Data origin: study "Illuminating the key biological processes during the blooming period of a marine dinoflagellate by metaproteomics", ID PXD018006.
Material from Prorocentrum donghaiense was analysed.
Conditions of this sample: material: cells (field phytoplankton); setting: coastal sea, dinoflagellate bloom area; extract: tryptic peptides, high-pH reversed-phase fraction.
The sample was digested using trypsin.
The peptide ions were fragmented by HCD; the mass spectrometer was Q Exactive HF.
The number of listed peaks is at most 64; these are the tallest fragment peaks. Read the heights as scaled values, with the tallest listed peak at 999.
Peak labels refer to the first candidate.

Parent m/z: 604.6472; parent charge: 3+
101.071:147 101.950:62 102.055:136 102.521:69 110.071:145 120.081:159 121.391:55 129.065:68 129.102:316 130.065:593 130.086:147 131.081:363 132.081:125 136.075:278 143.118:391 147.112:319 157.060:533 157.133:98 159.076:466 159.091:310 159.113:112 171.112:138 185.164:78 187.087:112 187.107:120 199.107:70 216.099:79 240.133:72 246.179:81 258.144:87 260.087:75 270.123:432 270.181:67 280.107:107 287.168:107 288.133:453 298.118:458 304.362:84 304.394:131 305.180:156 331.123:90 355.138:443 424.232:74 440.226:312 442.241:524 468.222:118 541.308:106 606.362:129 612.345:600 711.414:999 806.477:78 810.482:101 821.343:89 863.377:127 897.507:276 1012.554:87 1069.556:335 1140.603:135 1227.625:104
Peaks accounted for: 147.112 (y1), 305.180 (y3), 442.241 (y4), 541.308 (y5), 612.345 (y6), 711.414 (y7), 810.482 (y8), 897.507 (y9), 1012.554 (y10), 1069.556 (y11), 1140.603 (y12), 1227.625 (y13), 129.102 (y1-18), 130.086 (y1-17), 287.168 (y3-18), 424.232 (y4-18), 298.118 (b2-18), 355.138 (b3-18), 468.222 (b4-18), 102.055 (a1), 288.133 (a2), 101.071 (AG-28 internal), 129.065 (AG internal), 131.081 (SA-28 internal), 143.118 (GL-28 internal), 159.076 (SA internal), 159.113 (VS-28 internal), 171.112 (GL internal), 187.107 (VS internal), 216.099 (SAG internal), 240.133 (VSA-18 internal), 258.144 (VSA internal), 260.087 (GDS internal), 270.181 (GLV internal), 331.123 (SAGD internal), 110.071 (immonium H), 159.091 (immonium W)
First choice: EWGLVSAGDSVVAVHGTK
Assignment confidence: 99%
Modifications: none
Explained intensity: 70%
Observed mass: 1810.920 Da
Residues the ladder does not order: E1-V5, G16-T17